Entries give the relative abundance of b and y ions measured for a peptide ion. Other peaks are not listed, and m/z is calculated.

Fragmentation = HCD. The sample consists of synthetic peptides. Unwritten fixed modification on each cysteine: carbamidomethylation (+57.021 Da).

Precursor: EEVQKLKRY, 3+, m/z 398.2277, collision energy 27
[182.081, 20] "y1"
[233.642, 20] "y3²⁺"
[259.092, 36] "b2"
[290.184, 61] "y4²⁺"
[354.232, 358] "y5²⁺"
[418.261, 450] "y6²⁺"
[466.277, 189] "y3"
[467.795, 999] "y7²⁺"
[506.301, 138] "b8²⁺"
[532.317, 208] "y8²⁺"
[579.361, 174] "y4"
[707.456, 121] "y5"
[835.515, 17] "y6"

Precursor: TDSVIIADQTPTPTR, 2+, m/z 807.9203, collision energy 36
[175.119, 129] "y1"
[217.082, 429] "b2"
[304.114, 507] "b3"
[373.219, 171] "y3"
[403.182, 266] "b4"
[474.267, 17] "y4"
[516.266, 107] "b5"
[571.320, 374] "y5"
[629.350, 34] "b6"
[672.367, 171] "y6"
[757.396, 18] "y14²⁺"
[800.426, 652] "y7"
[915.453, 387] "y8"
[943.473, 41] "b9"
[986.490, 939] "y9"
[1099.574, 999] "y10"
[1212.658, 551] "y11"
[1311.727, 33] "y12"
[1398.759, 34] "y13"

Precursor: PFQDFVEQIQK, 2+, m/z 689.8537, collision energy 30
[147.113, 330] "y1"
[245.128, 999] "b2"
[275.171, 300] "y2"
[373.187, 549] "b3"
[388.255, 227] "y3"
[488.214, 455] "b4"
[516.314, 233] "y4"
[567.793, 72] "y9²⁺"
[635.282, 204] "b5"
[641.327, 86] "y10²⁺"
[645.357, 414] "y5"
[734.351, 161] "b6"
[744.425, 320] "y6"
[863.393, 88] "b7"
[891.493, 289] "y7"
[991.452, 125] "b8"
[1006.520, 532] "y8"
[1104.536, 65] "b9"
[1134.579, 525] "y9"
[1232.595, 26] "b10"
[1281.647, 253] "y10"

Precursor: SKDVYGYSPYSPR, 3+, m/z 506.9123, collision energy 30
[175.119, 24] "y1"
[216.134, 46] "b2"
[261.637, 15] "y4²⁺"
[272.172, 41] "y2"
[310.164, 580] "y5²⁺"
[325.661, 6] "b6²⁺"
[331.161, 33] "b3"
[353.680, 101] "y6²⁺"
[359.204, 216] "y3"
[407.193, 20] "b7²⁺"
[430.230, 50] "b4"
[450.709, 35] "b8²⁺"
[522.267, 363] "y4"
[593.293, 45] "b5"
[619.320, 999] "y5"
[650.314, 174] "b6"
[706.352, 184] "y6"
[813.378, 144] "b7"
[869.415, 13] "y7"
[900.410, 63] "b8"
[926.437, 21] "y8"

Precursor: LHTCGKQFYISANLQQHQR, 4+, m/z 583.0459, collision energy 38
[175.119, 373] "y1"
[251.150, 999] "b2"
[303.178, 352] "y2"
[352.198, 125] "b3"
[405.222, 85] "y6²⁺"
[413.205, 58] "b7²⁺"
[440.236, 459] "y3"
[462.244, 63] "y7²⁺"
[486.740, 54] "b8²⁺"
[512.229, 89] "b4"
[541.279, 300] "y9²⁺"
[545.277, 53] "b14³⁺"
[568.295, 610] "y4"
[597.821, 85] "y10²⁺"
[696.354, 682] "y5"
[697.345, 304] "b6"
[752.886, 56] "y12²⁺"
[760.869, 87] "b13²⁺"
[809.438, 333] "y6"
[825.404, 107] "b7"
[923.481, 251] "y7"
[972.472, 54] "b8"
[994.518, 177] "y8"
[1081.550, 466] "y9"
[1194.634, 97] "y10"
[1357.697, 72] "y11"

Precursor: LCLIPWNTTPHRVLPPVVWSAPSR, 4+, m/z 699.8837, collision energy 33
[175.119, 92] "y1"
[180.106, 40] "y3²⁺"
[274.122, 999] "b2"
[352.180, 107] "y6²⁺"
[359.204, 276] "y3"
[387.206, 992] "b3"
[430.241, 300] "y4"
[499.775, 34] "y9²⁺"
[500.290, 169] "b4"
[517.273, 883] "y5"
[548.301, 508] "y10²⁺"
[567.980, 47] "b14³⁺"
[667.340, 26] "b11²⁺"
[703.352, 891] "y6"
[766.415, 202] "y20³⁺"
[794.924, 53] "b13²⁺"
[802.421, 374] "y7"
[804.110, 39] "y21³⁺"
[849.484, 348] "y15²⁺"
[851.466, 104] "b14²⁺"
[899.993, 98] "b15²⁺"
[900.007, 98] "y16²⁺"
[901.489, 78] "y8"
[950.531, 117] "y17²⁺"
[998.053, 49] "b17²⁺"
[998.542, 269] "y9"
[1007.553, 200] "y18²⁺"
[1095.595, 288] "y10"
[1100.592, 111] "y19²⁺"
[1149.119, 187] "y20²⁺"
[1701.926, 62] "b14"

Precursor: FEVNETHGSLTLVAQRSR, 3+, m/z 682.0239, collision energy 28
[175.119, 24] "y1"
[262.151, 13] "y2"
[277.118, 699] "b2"
[376.187, 82] "b3"
[490.230, 21] "b4"
[594.346, 340] "y11²⁺"
[619.272, 53] "b5"
[662.876, 511] "y12²⁺"
[713.400, 622] "y13²⁺"
[720.320, 21] "b6"
[777.921, 372] "y14²⁺"
[834.942, 999] "y15²⁺"
[857.379, 28] "b7"
[884.477, 965] "y16²⁺"
[948.998, 102] "y17²⁺"

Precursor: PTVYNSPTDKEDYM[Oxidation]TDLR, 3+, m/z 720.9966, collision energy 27
[175.119, 59] "y1"
[199.108, 540] "b2"
[288.203, 999] "y2"
[298.176, 267] "b3"
[403.230, 33] "y3"
[407.692, 30] "y6²⁺"
[461.239, 111] "b4"
[504.278, 90] "y4"
[575.282, 86] "b5"
[593.774, 93] "y9²⁺"
[616.793, 80] "b11²⁺"
[651.313, 112] "y5"
[662.314, 73] "b6"
[674.307, 114] "b12²⁺"
[701.811, 26] "y11²⁺"
[750.338, 426] "y12²⁺"
[755.838, 17] "b13²⁺"
[793.854, 311] "y13²⁺"
[814.376, 142] "y6"
[829.356, 19] "b14²⁺"
[850.875, 385] "y14²⁺"
[860.415, 15] "b8"
[929.403, 157] "y7"
[932.407, 664] "y15²⁺"
[937.393, 220] "b16²⁺"
[975.442, 59] "b9"
[981.941, 600] "y16²⁺"
[1032.465, 378] "y17²⁺"
[1058.446, 104] "y8"
[1103.537, 15] "b10"
[1186.541, 39] "y9"
[1347.606, 23] "b12"
[1499.668, 15] "y12"

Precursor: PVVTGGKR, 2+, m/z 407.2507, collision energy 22
[175.119, 79] "y1"
[197.128, 587] "b2"
[296.197, 162] "b3"
[309.190, 88] "y6²⁺"
[358.724, 36] "y7²⁺"
[397.245, 36] "b4"
[417.257, 143] "y4"
[518.305, 455] "y5"
[617.373, 999] "y6"
[716.441, 103] "y7"

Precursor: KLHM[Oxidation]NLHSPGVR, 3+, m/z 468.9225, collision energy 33
[175.119, 201] "y1"
[214.634, 88] "y4²⁺"
[242.186, 77] "b2"
[258.150, 28] "y5²⁺"
[320.665, 25] "b5²⁺"
[326.680, 133] "y6²⁺"
[331.209, 87] "y3"
[377.207, 35] "b6²⁺"
[379.245, 43] "b3"
[383.222, 35] "y7²⁺"
[428.262, 999] "y4"
[440.243, 44] "y8²⁺"
[445.737, 140] "b7²⁺"
[489.253, 101] "b8²⁺"
[513.761, 171] "y9²⁺"
[515.294, 865] "y5"
[526.281, 28] "b4"
[566.290, 39] "b10²⁺"
[582.291, 533] "y10²⁺"
[638.833, 192] "y11²⁺"
[640.324, 40] "b5"
[652.353, 378] "y6"
[753.408, 98] "b6"
[765.437, 63] "y7"
[879.480, 162] "y8"
[1026.515, 47] "y9"

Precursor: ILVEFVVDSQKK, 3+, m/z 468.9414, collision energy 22
[147.113, 6] "y1"
[227.175, 174] "b2"
[245.653, 4] "y4²⁺"
[275.208, 3] "y2"
[303.166, 4] "y5²⁺"
[326.244, 9] "b3"
[352.701, 13] "y6²⁺"
[402.235, 4] "y7²⁺"
[403.266, 2] "y3"
[455.286, 4] "b4"
[475.769, 71] "y8²⁺"
[490.298, 19] "y4"
[540.290, 106] "y9²⁺"
[589.824, 999] "y10²⁺"
[602.355, 17] "b5"
[605.325, 44] "y5"
[646.366, 370] "y11²⁺"
[701.423, 11] "b6"
[704.394, 53] "y6"
[803.462, 21] "y7"
[950.531, 31] "y8"
[1079.573, 9] "y9"

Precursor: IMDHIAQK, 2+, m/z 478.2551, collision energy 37
[147.113, 569] "y1"
[245.132, 92] "b2"
[275.171, 162] "y2"
[298.679, 275] "y5²⁺"
[341.173, 14] "b6²⁺"
[346.208, 854] "y3"
[356.193, 180] "y6²⁺"
[360.159, 53] "b3"
[421.713, 263] "y7²⁺"
[459.293, 486] "y4"
[497.218, 999] "b4"
[596.352, 515] "y5"
[610.302, 238] "b5"
[681.339, 177] "b6"
[711.378, 624] "y6"
[809.397, 18] "b7"
[842.419, 485] "y7"

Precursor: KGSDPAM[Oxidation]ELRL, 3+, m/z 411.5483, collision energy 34
[132.102, 408] "y1"
[137.081, 51] "b3²⁺"
[186.124, 24] "b2"
[243.121, 75] "b5²⁺"
[273.156, 51] "b3"
[278.640, 14] "b6²⁺"
[288.203, 191] "y2"
[339.186, 26] "y5²⁺"
[352.158, 140] "b7²⁺"
[388.183, 999] "b4"
[401.287, 363] "y3"
[423.231, 25] "y7²⁺"
[485.235, 218] "b5"
[530.330, 503] "y4"
[556.273, 427] "b6"
[677.365, 291] "y5"
[703.308, 9] "b7"
[748.402, 27] "y6"